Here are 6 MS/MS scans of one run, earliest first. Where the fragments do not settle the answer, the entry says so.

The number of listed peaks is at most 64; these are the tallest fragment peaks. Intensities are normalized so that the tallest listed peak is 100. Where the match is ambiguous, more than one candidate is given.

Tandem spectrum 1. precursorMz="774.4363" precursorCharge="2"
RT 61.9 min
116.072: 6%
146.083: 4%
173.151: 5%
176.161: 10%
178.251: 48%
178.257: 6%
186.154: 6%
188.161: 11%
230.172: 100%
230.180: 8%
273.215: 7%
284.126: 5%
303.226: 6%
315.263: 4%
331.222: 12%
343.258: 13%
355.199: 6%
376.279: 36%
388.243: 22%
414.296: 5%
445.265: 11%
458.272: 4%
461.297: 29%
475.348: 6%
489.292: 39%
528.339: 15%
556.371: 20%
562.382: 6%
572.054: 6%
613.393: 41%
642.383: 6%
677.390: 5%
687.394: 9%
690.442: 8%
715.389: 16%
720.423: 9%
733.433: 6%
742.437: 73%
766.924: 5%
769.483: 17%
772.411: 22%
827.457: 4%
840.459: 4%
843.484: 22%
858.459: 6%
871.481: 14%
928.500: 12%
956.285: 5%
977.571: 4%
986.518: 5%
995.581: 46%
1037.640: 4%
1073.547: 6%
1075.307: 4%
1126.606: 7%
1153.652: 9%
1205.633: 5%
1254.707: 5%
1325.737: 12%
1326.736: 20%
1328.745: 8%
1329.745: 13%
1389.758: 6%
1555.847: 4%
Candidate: [+229.1629]-TGTPEGVGPM[+15.9949]K[+229.1629]
Estimated probability: 0.85
Close rivals: [+229.1629]-TGTPEGVGP[+15.9949]MK[+229.1629] [0.10]
Monoisotopic mass: 1546.8431 Da
Matched intensity: 62%
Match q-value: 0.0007
Protein match: 5-carboxymethyl-2-hydroxymuconate Delta-isomerase (Dhaf_3056, B8G018)
Taxon: Desulfitobacterium hafniense
Neutral mass: 1546.858 Da
Peptide ends: one end was not made by the enzyme
Assignments for the leading candidate:
116.072: 6% = ?
146.083: 4% = ?
173.151: 5% = ?
176.161: 10% = ?
178.251: 48% = ?
178.257: 6% = ?
186.154: 6% = ?
188.161: 11% = ?
230.172: 100% = whole tag
230.180: 8% = ?
273.215: 7% = ?
284.126: 5% = int PEG
303.226: 6% = a1
315.263: 4% = ?
331.222: 12% = b1
343.258: 13% = ?
355.199: 6% = ?
376.279: 36% = y1
388.243: 22% = b2
414.296: 5% = ?
445.265: 11% = ?
458.272: 4% = ?
461.297: 29% = a3
475.348: 6% = ?
489.292: 39% = b3
528.339: 15% = ?
556.371: 20% = y3-CH4SO
562.382: 6% = ?
572.054: 6% = ?
613.393: 41% = y4-CH4SO
642.383: 6% = ?
677.390: 5% = y4
687.394: 9% = a5
690.442: 8% = ?
715.389: 16% = b5
720.423: 9% = ?
733.433: 6% = ?
742.437: 73% = precursor-CH4SO^2
766.924: 5% = ?
769.483: 17% = y6-CH4SO
772.411: 22% = b6
827.457: 4% = ?
840.459: 4% = ?
843.484: 22% = a7
858.459: 6% = ?
871.481: 14% = b7
928.500: 12% = b8
956.285: 5% = ?
977.571: 4% = ?
986.518: 5% = ?
995.581: 46% = y8-CH4SO
1037.640: 4% = ?
1073.547: 6% = ?
1075.307: 4% = ?
1126.606: 7% = ?
1153.652: 9% = y10-CH4SO
1205.633: 5% = ?
1254.707: 5% = ?
1325.737: 12% = ?
1326.736: 20% = ?
1328.745: 8% = ?
1329.745: 13% = ?
1389.758: 6% = ?
1555.847: 4% = ?

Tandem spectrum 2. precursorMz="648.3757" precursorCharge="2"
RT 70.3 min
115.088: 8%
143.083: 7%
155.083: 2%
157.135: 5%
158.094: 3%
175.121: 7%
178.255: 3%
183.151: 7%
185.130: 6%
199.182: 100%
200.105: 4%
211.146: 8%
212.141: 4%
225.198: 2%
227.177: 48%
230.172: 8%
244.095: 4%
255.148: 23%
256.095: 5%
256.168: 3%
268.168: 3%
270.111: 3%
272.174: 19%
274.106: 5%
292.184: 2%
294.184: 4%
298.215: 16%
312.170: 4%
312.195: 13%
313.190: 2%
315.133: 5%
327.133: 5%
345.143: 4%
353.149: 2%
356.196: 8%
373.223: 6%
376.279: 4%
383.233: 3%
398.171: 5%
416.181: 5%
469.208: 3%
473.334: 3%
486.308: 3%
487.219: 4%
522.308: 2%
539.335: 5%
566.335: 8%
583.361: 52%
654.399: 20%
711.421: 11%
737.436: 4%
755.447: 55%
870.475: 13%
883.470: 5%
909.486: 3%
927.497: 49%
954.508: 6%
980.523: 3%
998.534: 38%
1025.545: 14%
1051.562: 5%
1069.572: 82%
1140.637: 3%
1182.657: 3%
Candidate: LIAAGDTAPLTPR
Estimated probability: 0.99
Monoisotopic mass: 1294.7245 Da
Matched intensity: 86%
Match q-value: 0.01
Protein match: Hydrogen:quinone oxidoreductase (Dhaf_2742, B8FWF6)
Taxon: Desulfitobacterium hafniense
Neutral mass: 1294.737 Da
Assignments:
115.088: 8% = int AA-CO
143.083: 7% = int AA
155.083: 2% = ?
157.135: 5% = int IA-CO
158.094: 3% = y1-NH3
175.121: 7% = y1
178.255: 3% = ?
183.151: 7% = int PL-CO
185.130: 6% = int IA
199.182: 100% = a2
200.105: 4% = int AAG
211.146: 8% = int PL
212.141: 4% = ?
225.198: 2% = ?
227.177: 48% = b2
230.172: 8% = ?
244.095: 4% = int AGD
255.148: 23% = y2-NH3
256.095: 5% = int GDT-H2O
256.168: 3% = int IAA
268.168: 3% = ?
270.111: 3% = ?
272.174: 19% = y2
274.106: 5% = int GDT
292.184: 2% = ?
294.184: 4% = int PLT-H2O
298.215: 16% = b3
312.170: 4% = ?
312.195: 13% = int PLT
313.190: 2% = int IAAG
315.133: 5% = int AAGD
327.133: 5% = ?
345.143: 4% = int AGDT
353.149: 2% = ?
356.196: 8% = y3-NH3
373.223: 6% = y3
376.279: 4% = ?
383.233: 3% = int TAPL
398.171: 5% = ?
416.181: 5% = ?
469.208: 3% = ?
473.334: 3% = ?
486.308: 3% = y4
487.219: 4% = ?
522.308: 2% = ?
539.335: 5% = ?
566.335: 8% = y5-NH3
583.361: 52% = y5
654.399: 20% = y6
711.421: 11% = ?
737.436: 4% = y7-H2O
755.447: 55% = y7
870.475: 13% = y8
883.470: 5% = ?
909.486: 3% = y9-H2O
927.497: 49% = y9
954.508: 6% = ?
980.523: 3% = y10-H2O
998.534: 38% = y10
1025.545: 14% = ?
1051.562: 5% = y11-H2O
1069.572: 82% = y11
1140.637: 3% = ?
1182.657: 3% = y12

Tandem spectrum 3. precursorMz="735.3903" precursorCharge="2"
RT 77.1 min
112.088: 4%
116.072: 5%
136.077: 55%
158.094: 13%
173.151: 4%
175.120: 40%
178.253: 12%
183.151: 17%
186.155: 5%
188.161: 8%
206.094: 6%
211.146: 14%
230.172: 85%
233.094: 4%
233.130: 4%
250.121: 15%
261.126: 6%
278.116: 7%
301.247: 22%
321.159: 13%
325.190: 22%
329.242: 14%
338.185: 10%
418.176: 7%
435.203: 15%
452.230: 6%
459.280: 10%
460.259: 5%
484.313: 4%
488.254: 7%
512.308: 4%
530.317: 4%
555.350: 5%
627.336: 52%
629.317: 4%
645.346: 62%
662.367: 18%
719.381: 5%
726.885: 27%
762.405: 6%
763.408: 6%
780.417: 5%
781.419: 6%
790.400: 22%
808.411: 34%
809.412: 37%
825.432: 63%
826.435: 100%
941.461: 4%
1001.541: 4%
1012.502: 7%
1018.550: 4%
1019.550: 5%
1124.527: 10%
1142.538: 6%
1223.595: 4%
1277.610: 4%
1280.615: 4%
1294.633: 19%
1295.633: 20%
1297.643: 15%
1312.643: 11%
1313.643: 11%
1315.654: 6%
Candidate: none found
Neutral mass: 1468.766 Da

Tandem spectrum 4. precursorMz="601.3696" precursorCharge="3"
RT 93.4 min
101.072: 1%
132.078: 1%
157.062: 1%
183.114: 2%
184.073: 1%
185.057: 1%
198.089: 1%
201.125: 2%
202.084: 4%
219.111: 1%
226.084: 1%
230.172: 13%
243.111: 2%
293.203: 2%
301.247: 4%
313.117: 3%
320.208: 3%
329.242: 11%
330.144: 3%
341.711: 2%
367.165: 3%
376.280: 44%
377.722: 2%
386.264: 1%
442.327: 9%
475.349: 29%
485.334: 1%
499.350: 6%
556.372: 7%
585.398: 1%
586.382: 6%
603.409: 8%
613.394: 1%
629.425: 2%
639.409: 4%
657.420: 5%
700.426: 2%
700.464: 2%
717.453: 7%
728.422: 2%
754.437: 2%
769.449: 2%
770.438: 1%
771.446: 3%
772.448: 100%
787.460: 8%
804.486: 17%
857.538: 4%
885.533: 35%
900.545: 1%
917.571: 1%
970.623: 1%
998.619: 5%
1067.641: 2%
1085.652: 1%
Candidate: [+229.1629]-VLGGTDLISNQVK[+229.1629]
Estimated probability: 0.99
Monoisotopic mass: 1801.0715 Da
Matched intensity: 91%
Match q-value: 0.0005
Protein match: Ig domain protein group 2 domain protein (Dhaf_4476, B8FWI0)
Taxon: Desulfitobacterium hafniense
Neutral mass: 1801.087 Da
Peptide ends: one end was not made by the enzyme
Assignments:
101.072: 1% = imm(Q)
132.078: 1% = ?
157.062: 1% = ?
183.114: 2% = int IS-H2O
184.073: 1% = int SN-H2O
185.057: 1% = ?
198.089: 1% = ?
201.125: 2% = int IS
202.084: 4% = int SN
219.111: 1% = ?
226.084: 1% = ?
230.172: 13% = whole tag
243.111: 2% = int NQ
293.203: 2% = ?
301.247: 4% = a1
313.117: 3% = ?
320.208: 3% = ?
329.242: 11% = b1
330.144: 3% = int SNQ
341.711: 2% = ?
367.165: 3% = ?
376.280: 44% = y1
377.722: 2% = ?
386.264: 1% = ?
442.327: 9% = b2
475.349: 29% = y2
485.334: 1% = ?
499.350: 6% = b3
556.372: 7% = b4
585.398: 1% = y3-H2O
586.382: 6% = y3-NH3
603.409: 8% = y3
613.394: 1% = ?
629.425: 2% = a5
639.409: 4% = b5-H2O
657.420: 5% = b5
700.426: 2% = y4-NH3
700.464: 2% = ?
717.453: 7% = y4
728.422: 2% = ?
754.437: 2% = b6-H2O
769.449: 2% = ?
770.438: 1% = ?
771.446: 3% = ?
772.448: 100% = b6
787.460: 8% = y5-NH3
804.486: 17% = y5
857.538: 4% = a7
885.533: 35% = b7
900.545: 1% = y6-NH3
917.571: 1% = y6
970.623: 1% = a8
998.619: 5% = b8
1067.641: 2% = b9-H2O
1085.652: 1% = b9

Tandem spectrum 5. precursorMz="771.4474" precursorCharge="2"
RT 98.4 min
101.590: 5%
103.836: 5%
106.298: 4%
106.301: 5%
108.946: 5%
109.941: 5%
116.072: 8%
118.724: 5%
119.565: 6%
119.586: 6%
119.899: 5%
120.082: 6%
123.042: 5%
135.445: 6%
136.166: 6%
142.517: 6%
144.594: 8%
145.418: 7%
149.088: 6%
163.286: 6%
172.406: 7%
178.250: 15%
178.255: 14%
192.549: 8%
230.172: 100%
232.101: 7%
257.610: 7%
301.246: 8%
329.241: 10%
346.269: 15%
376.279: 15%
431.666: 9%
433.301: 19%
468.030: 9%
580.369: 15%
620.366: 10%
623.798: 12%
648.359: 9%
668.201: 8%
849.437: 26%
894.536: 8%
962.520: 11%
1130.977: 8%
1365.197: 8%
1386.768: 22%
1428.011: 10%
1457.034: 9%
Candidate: [+229.1629]-VW[+3.9949]ESNIFGK[+229.1629]
Estimated probability: 0.90
Monoisotopic mass: 1540.8655 Da
Matched intensity: 46%
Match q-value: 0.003
Protein match: Stage IV sporulation protein A (Dhaf_3378, B8G2P6)
Taxon: Desulfitobacterium hafniense
Neutral mass: 1540.880 Da
Assignments:
101.590: 5% = ?
103.836: 5% = ?
106.298: 4% = ?
106.301: 5% = ?
108.946: 5% = ?
109.941: 5% = ?
116.072: 8% = ?
118.724: 5% = ?
119.565: 6% = ?
119.586: 6% = ?
119.899: 5% = ?
120.082: 6% = imm(F)
123.042: 5% = ?
135.445: 6% = ?
136.166: 6% = ?
142.517: 6% = ?
144.594: 8% = ?
145.418: 7% = ?
149.088: 6% = ?
163.286: 6% = ?
172.406: 7% = ?
178.250: 15% = ?
178.255: 14% = ?
192.549: 8% = ?
230.172: 100% = whole tag
232.101: 7% = ?
257.610: 7% = ?
301.246: 8% = a1
329.241: 10% = b1
346.269: 15% = ?
376.279: 15% = y1
431.666: 9% = ?
433.301: 19% = y2
468.030: 9% = ?
580.369: 15% = y3
620.366: 10% = a3
623.798: 12% = ?
648.359: 9% = b3
668.201: 8% = ?
849.437: 26% = b5
894.536: 8% = y6
962.520: 11% = b6
1130.977: 8% = ?
1365.197: 8% = ?
1386.768: 22% = ?
1428.011: 10% = ?
1457.034: 9% = ?

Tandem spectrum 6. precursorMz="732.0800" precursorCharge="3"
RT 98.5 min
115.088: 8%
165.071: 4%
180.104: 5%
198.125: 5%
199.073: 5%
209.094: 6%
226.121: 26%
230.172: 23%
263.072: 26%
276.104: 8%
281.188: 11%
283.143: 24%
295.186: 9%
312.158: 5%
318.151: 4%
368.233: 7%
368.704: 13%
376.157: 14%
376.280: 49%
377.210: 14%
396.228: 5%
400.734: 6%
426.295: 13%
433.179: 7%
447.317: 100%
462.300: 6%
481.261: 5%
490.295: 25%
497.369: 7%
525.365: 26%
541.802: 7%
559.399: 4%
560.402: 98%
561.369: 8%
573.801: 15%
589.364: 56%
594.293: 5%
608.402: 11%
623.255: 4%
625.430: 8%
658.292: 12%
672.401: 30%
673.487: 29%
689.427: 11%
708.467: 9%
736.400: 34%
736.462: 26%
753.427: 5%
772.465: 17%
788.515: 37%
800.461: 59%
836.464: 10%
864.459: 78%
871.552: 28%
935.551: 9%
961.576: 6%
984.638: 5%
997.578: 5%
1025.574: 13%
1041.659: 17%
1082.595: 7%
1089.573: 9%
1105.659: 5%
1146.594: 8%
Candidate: [+229.1629]-M[+31.9898]LVMQPQGLM[+15.9949]DIIAK[+229.1629]
Estimated probability: 0.55
Close rivals: [+229.1629]-MLVM[+31.9898]QPQGLM[+15.9949]DIIAK[+229.1629] [0.30]
Protein match: Hydrogen:quinone oxidoreductase (Dhaf_2742, B8FWF6)
Taxon: Desulfitobacterium hafniense
Neutral mass: 2193.218 Da
Assignments for the leading candidate:
115.088: 8% = ?
165.071: 4% = ?
180.104: 5% = ?
198.125: 5% = int QP-CO
199.073: 5% = ?
209.094: 6% = ?
226.121: 26% = int QP
230.172: 23% = whole tag
263.072: 26% = int M[+15.9949]D
276.104: 8% = ?
281.188: 11% = ?
283.143: 24% = int PQG
295.186: 9% = ?
312.158: 5% = ?
318.151: 4% = int GLM[+15.9949]
368.233: 7% = ?
368.704: 13% = ?
376.157: 14% = int LM[+15.9949]D
376.280: 49% = y1
377.210: 14% = ?
396.228: 5% = int PQGL
400.734: 6% = ?
426.295: 13% = ?
433.179: 7% = int GLM[+15.9949]D
447.317: 100% = y2
462.300: 6% = ?
481.261: 5% = ?
490.295: 25% = ?
497.369: 7% = ?
525.365: 26% = ?
541.802: 7% = ?
559.399: 4% = ?
560.402: 98% = y3
561.369: 8% = ?
573.801: 15% = ?
589.364: 56% = ?
594.293: 5% = ?
608.402: 11% = ?
623.255: 4% = ?
625.430: 8% = ?
658.292: 12% = int PQGLM[+15.9949]D
672.401: 30% = ?
673.487: 29% = y4
689.427: 11% = ?
708.467: 9% = ?
736.400: 34% = b4
736.462: 26% = ?
753.427: 5% = ?
772.465: 17% = ?
788.515: 37% = y5
800.461: 59% = ?
836.464: 10% = y13-NH3^2
864.459: 78% = b5
871.552: 28% = y6-CH4SO
935.551: 9% = y6
961.576: 6% = ?
984.638: 5% = y7-CH4SO
997.578: 5% = ?
1025.574: 13% = ?
1041.659: 17% = y8-CH4SO
1082.595: 7% = ?
1089.573: 9% = b7
1105.659: 5% = y8
1146.594: 8% = b8

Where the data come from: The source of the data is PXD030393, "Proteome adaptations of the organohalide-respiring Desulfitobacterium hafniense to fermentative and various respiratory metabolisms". Organism: Desulfitobacterium hafniense DCB-2. The sample: strain: DCB-2; material: cells; extract: OFF-Gel peptide fraction; fraction: 06. Digestion protease: trypsin. Mass spectrometer: Orbitrap Fusion Lumos. Fragmentation method: HCD.